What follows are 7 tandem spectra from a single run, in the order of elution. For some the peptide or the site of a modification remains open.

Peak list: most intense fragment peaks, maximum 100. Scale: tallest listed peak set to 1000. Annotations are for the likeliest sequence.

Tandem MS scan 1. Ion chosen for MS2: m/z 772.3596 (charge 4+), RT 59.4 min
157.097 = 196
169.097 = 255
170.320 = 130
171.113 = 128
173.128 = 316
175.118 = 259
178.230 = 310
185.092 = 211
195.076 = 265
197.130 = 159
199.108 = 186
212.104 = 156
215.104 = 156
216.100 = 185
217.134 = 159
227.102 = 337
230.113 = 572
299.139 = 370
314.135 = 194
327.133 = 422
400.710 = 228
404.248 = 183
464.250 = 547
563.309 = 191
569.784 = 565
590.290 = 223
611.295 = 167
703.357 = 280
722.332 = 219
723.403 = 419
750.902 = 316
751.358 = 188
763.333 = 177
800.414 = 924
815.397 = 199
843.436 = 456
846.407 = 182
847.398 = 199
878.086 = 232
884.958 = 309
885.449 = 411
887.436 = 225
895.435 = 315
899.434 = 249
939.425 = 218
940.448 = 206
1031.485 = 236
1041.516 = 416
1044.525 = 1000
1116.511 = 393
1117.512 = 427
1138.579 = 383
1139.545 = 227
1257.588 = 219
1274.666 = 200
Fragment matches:
  404.25 y4+
  703.36 y7+
  800.41 y8+
  400.71 y8++
  1044.53 y10+
  843.44 y16++
  230.11 b2+
  884.96 y17-H3PO4++
  212.10 b2-H2O+
  314.14 int PSE
Top hit: TQSESETQESLT(ph)PSEVTKPFPPSDASVK, probability 0.65 or TQS(ph)ESETQESLTPSEVTKPFPPSDASVK, probability 0.05 or TQSESETQES(ph)LTPSEVTKPFPPSDASVK, probability 0.05
The fragments leave the site open.

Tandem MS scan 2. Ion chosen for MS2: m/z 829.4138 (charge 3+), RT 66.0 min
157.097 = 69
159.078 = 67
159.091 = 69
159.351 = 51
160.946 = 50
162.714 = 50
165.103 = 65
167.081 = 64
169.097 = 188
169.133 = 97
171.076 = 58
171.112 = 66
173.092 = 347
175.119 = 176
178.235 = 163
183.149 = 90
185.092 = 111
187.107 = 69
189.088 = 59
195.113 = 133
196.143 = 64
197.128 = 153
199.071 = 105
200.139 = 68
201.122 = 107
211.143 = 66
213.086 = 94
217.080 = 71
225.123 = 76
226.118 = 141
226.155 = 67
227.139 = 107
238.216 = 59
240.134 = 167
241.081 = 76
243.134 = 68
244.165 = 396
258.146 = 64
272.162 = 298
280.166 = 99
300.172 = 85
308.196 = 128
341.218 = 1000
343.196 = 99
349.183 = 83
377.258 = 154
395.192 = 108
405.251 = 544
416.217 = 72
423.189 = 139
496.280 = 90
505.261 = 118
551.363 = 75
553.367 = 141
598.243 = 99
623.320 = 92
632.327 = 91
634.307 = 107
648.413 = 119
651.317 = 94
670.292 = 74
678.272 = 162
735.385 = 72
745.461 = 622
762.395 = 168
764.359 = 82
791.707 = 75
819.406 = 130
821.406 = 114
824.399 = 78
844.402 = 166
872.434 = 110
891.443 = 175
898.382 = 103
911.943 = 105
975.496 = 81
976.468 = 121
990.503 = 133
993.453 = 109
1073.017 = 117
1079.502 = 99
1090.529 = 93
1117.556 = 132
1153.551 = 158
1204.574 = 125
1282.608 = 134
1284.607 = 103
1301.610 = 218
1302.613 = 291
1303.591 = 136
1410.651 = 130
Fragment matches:
  244.17 y2+
  341.22 y3+
  171.11 y3++
  551.36 y5+
  648.41 y6+
  745.46 y7+
  173.09 b2+
  272.16 b3+
  343.20 b4+
  226.16 y2-H2O+
  227.14 y2-NH3+
  821.41 y17-H3PO4++
  226.12 int PGA
  308.20 int PPL
  405.25 int PPPL
Top hit: TAVAPPPLPGANNSGSET(ph)PPPLPPK, probability 0.35 or TAVAPPPLPGANNSGS(ph)ETPPPLPPK, probability 0.30 or TAVAPPPLPGANNS(ph)GSETPPPLPPK, probability 0.20
The fragments leave the site open.

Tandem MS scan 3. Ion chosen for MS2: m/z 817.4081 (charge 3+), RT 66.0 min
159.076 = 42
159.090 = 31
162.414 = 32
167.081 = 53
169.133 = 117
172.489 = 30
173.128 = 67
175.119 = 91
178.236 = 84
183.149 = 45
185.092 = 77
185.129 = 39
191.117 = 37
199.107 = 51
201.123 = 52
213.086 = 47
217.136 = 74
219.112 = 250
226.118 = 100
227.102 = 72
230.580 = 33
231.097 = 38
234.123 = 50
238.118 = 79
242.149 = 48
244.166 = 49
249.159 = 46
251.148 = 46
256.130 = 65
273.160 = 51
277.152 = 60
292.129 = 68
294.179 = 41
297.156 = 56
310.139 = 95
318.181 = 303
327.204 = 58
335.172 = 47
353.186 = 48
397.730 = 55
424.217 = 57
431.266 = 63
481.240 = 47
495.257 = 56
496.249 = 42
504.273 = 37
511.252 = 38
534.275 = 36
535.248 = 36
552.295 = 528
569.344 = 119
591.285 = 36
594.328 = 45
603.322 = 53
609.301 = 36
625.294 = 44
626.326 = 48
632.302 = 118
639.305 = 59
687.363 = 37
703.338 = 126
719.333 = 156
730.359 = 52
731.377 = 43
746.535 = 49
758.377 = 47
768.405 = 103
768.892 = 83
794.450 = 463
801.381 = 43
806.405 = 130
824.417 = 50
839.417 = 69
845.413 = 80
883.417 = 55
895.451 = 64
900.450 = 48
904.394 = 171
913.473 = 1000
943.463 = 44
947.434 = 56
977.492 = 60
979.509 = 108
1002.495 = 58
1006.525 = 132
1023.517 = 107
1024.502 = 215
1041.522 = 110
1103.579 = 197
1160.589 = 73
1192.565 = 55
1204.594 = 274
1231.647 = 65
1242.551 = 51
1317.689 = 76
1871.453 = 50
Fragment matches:
  175.12 y1+
  569.34 y5+
  794.45 y7+
  397.73 y7++
  1006.53 y9+
  1103.58 y10+
  552.30 y10++
  226.12 b3+
  297.16 b4+
  481.24 b6+
  495.26 y9-NH3++
  758.38 b9-H2O+
  845.41 b10-H3PO4+
  238.12 int APS-H2O
  256.13 int APS
  310.14 int PPD
  535.25 int PPDPQ
Top hit: GAPAPSPPTS(ph)PPPLPPDPQPSPLR, probability 0.65 or GAPAPSPPT(ph)SPPPLPPDPQPSPLR, probability 0.15 or GAPAPS(ph)PPTSPPPLPPDPQPSPLR, probability 0.05
The fragments leave the site open.
Probable co-eluting peptide: FAVLYQPLAGNDQAK, charge 2, m/z 817.93; its peaks: b2+ 219.11, b3+ 318.18, b4+ 431.27, b5+ 594.33, y6+ 632.30, y7+ 703.34, y9+ 913.47, y11+ 1204.59

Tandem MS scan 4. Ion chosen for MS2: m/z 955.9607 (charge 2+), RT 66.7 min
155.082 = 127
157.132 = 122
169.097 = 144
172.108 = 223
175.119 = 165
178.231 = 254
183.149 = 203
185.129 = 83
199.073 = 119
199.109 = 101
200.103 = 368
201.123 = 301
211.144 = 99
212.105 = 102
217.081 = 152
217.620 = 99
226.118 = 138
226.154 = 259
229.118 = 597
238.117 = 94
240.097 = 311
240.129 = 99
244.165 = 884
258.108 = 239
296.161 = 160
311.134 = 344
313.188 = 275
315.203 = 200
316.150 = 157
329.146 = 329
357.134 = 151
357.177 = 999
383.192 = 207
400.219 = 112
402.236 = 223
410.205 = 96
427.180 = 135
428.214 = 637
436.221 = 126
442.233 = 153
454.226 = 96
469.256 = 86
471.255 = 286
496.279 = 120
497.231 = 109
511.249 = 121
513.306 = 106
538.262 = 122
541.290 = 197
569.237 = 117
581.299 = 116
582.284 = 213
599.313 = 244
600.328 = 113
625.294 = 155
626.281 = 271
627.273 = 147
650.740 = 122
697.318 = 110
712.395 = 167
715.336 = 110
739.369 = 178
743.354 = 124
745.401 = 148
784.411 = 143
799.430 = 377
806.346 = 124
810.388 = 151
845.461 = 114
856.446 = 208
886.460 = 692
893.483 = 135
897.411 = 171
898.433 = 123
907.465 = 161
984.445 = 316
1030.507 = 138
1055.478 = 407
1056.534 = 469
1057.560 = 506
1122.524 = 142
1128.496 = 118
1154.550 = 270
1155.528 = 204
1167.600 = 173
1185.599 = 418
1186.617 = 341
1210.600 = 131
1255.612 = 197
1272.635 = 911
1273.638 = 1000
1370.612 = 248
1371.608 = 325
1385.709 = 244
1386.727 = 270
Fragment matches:
  244.17 y2+
  315.20 y3+
  402.24 y4+
  569.24 y5+
  810.39 y7+
  897.41 y8+
  984.45 y9+
  1055.48 y10+
  1154.55 y11+
  1370.61 y13+
  229.12 b2+
  357.18 b3+
  428.21 b4+
  541.29 b5+
  856.45 b8+
  226.15 y2-H2O+
  471.26 y5-H3PO4+
  599.31 y6-H3PO4+
  712.40 y7-H3PO4+
  799.43 y8-H3PO4+
  886.46 y9-H3PO4+
  1185.60 y12-H3PO4+
  1272.64 y13-H3PO4+
  1385.71 y14-H3PO4+
  410.21 b4-H2O+
  739.37 b7-H2O+
  201.12 a2+
  400.22 a4+
  513.31 a5+
  157.13 int AL-CO
  169.10 int AP
  172.11 int QA-CO
  185.13 int AL
  199.07 int SE-H2O
  200.10 int QA
  217.08 int SE
  240.10 int EQ-H2O
  258.11 int EQ
  311.13 int EQA-H2O
  313.19 int QAL
  316.15 int SEV
  329.15 int EQA
  442.23 int EQAL
  1273.64 y13-H3PO4+ iso1
  1371.61 y13+ iso1
Top hit: VEQALSEVASSLQS(ph)SAPK, probability 0.95
Molecular formula: C77H132N21O33P | Explained intensity: 64% | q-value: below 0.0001

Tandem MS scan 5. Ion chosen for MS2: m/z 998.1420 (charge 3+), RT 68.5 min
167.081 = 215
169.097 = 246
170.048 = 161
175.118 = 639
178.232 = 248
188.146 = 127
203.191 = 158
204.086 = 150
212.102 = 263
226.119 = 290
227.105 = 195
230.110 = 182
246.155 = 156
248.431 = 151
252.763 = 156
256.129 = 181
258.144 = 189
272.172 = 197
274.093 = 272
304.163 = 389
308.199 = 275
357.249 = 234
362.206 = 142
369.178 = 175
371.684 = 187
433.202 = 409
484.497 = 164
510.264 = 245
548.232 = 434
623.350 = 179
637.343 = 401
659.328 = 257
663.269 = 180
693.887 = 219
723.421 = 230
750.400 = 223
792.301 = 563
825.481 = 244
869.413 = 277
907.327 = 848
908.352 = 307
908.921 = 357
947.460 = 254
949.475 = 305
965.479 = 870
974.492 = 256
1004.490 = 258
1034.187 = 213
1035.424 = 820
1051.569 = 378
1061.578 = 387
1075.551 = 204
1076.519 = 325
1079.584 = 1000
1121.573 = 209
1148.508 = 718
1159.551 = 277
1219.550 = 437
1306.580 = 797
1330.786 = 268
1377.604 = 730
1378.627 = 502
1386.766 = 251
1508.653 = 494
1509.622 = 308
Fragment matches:
  175.12 y1+
  304.16 y2+
  433.20 y3+
  548.23 y4+
  663.27 y5+
  792.30 y6+
  907.33 y7+
  1035.42 y8+
  1148.51 y9+
  1219.55 y10+
  1306.58 y11+
  1377.60 y12+
  1508.65 y13+
  1076.52 b10+
  369.18 b4-H3PO4+
  723.42 b7-H3PO4+
  362.21 b7-H3PO4++
  1079.58 b11-H3PO4+
  1159.55 b11-H2O+
  637.34 b13-H3PO4++
  1386.77 b14-H3PO4+
  693.89 b14-H3PO4++
  965.48 p-H3PO4+++
  169.10 int PA
  256.13 int PAS
  308.20 int PPI
Top hit: AVS(ph)EVVRPASTPPIMASAIKDEDDEER, probability 0.85 or AVSEVVRPAS(ph)TPPIMASAIKDEDDEER, probability 0.10
The fragments leave the site open.
Molecular formula: C122H203N34O49PS | Explained intensity: 56%

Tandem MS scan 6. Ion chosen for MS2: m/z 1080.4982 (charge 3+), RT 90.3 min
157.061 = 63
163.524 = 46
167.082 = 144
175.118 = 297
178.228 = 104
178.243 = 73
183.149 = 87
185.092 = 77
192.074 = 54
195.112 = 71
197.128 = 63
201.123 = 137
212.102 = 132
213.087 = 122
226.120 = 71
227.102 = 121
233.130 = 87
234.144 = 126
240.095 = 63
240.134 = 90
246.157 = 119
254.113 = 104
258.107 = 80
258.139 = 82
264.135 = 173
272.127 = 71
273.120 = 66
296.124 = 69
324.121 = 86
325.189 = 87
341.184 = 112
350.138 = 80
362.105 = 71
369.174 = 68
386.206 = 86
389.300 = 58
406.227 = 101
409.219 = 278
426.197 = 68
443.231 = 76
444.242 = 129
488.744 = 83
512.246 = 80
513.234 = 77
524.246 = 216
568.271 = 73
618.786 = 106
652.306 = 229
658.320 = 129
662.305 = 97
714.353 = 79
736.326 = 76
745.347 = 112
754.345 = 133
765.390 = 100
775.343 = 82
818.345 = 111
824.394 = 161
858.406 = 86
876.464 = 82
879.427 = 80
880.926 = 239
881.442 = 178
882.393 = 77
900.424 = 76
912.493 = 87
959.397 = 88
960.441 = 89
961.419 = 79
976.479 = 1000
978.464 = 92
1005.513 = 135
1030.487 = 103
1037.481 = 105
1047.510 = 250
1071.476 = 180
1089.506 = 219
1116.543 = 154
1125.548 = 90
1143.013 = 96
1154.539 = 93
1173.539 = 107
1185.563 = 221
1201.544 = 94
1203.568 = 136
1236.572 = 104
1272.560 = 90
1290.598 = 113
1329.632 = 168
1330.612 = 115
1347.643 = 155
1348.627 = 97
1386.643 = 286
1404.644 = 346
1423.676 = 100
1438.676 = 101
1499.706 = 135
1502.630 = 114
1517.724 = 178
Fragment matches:
  175.12 y1+
  246.16 y2+
  409.22 y3+
  524.25 y4+
  652.31 y5+
  765.39 y6+
  879.43 y7+
  976.48 y8+
  488.74 y8++
  1047.51 y9+
  1502.63 y14+
  273.12 b3+
  386.21 b4+
  443.23 b5+
  658.32 b7+
  818.35 b8+
  1089.51 b11+
  1236.57 b12+
  254.11 y4-NH3++
  1030.49 y9-NH3+
  1116.54 y10-H3PO4+
  1203.57 y11-H3PO4+
  1290.60 y12-H3PO4+
  1347.64 y13-H3PO4+
  1404.64 y14-H3PO4+
  1517.72 y15-H3PO4+
  369.17 b4-NH3+
  426.20 b5-NH3+
  512.25 b6-H2O+
  513.23 b6-NH3+
  959.40 b10-NH3+
  1071.48 b11-H2O+
  201.12 int TV
  212.10 int PN
  325.19 int PNL
  568.27 int PNLQD
Top hit: QSGLGSQC(cam)TGLFSTTVLGGSSS(ph)APNLQDYAR, probability 0.85 or QSGLGSQC(cam)TGLFSTTVLGGSS(ph)SAPNLQDYAR, probability 0.10
The fragments leave the site open.
Molecular formula: C132H212N39O52PS | Explained intensity: 47%

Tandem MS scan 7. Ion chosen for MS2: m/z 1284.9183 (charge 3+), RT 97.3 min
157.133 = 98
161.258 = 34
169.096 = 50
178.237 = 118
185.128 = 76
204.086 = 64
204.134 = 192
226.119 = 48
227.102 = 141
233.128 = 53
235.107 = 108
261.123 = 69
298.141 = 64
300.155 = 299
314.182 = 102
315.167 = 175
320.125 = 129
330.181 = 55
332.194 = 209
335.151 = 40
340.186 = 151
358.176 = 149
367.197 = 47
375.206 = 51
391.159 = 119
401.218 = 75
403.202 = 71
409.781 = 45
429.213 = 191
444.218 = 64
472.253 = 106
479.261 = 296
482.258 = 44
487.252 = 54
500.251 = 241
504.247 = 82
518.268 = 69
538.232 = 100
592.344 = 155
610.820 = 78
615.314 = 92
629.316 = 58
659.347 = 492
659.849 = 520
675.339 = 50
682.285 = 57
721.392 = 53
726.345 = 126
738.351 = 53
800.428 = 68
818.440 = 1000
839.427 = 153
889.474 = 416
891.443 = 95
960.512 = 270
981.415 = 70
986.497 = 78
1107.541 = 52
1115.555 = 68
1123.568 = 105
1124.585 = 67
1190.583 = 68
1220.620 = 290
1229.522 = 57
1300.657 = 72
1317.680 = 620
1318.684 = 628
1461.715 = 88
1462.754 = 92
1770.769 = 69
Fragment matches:
  204.13 y2+
  332.19 y3+
  479.26 y4+
  592.34 y5+
  721.39 y6+
  818.44 y7+
  889.47 y8+
  960.51 y9+
  1123.57 y10+
  1220.62 y11+
  610.82 y11++
  1317.68 y12+
  659.35 y12++
  1461.72 y14+
  185.13 b2+
  300.16 b3+
  504.25 b5+
  738.35 b7+
  981.42 b9+
  314.18 y3-H2O+
  315.17 y3-NH3+
  800.43 y7-H2O+
  401.22 y7-NH3++
  472.25 y9-NH3++
  1300.66 y12-NH3+
  429.21 b4-H2O+
  157.13 a2+
  169.10 int AP
  227.10 int PE
  233.13 int PY-CO
  235.11 int FS
  261.12 int PY
  298.14 int APE
  320.13 int DFG
  340.19 int PEL
  358.18 int PPY
  391.16 int NEF
  487.25 int PELF
  500.25 int PPYAA
  615.31 int PELFQ
  659.85 y12++ iso1
  1318.68 y12+ iso1
Top hit: IADFGFSNEFTFGNKLDT(ph)FC(cam)GSPPYAAPELFQGK, probability 0.40 or IADFGFSNEFT(ph)FGNKLDTFC(cam)GSPPYAAPELFQGK, probability 0.30 or IADFGFSNEFTFGNKLDTFC(cam)GS(ph)PPYAAPELFQGK, probability 0.25
The fragments leave the site open.

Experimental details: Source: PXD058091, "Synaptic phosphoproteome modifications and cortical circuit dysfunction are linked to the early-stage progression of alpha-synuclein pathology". The sample under study is from Mus musculus. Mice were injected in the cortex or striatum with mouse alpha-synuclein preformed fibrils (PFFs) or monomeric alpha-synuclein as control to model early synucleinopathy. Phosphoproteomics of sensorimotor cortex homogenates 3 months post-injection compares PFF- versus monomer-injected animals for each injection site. Sample conditions: strain: C57; material: sensorimotor cortex homogenate; treatment: alpha-synuclein preformed fibrils; time: 3 months post-injection; extract: phosphopeptide enrichment (PolyMAC). Peptides were produced with trypsin as the protease. MS instrument: Orbitrap Fusion Lumos | fragmentation: HCD.